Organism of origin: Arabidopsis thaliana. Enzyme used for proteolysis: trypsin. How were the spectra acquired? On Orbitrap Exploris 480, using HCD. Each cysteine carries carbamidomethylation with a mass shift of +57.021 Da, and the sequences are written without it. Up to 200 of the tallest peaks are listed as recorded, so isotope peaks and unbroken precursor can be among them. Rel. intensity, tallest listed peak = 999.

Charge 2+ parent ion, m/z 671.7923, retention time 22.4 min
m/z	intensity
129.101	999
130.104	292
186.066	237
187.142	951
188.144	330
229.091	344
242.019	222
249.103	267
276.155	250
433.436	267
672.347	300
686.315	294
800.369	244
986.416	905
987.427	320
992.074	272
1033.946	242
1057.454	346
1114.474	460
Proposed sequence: NNGAGENYNSFR 90%
Modified residues: none; Chemical formula: C55H79N19O21; Monoisotopic mass: 1341.5698 Da; Precursor mass error: +0.2 ppm
Interpreted peaks:
- 686.315: y5
- 986.416: y8
- 1057.454: y9
- 1114.474: y10
- 229.091: b2
- 987.427: y8 13C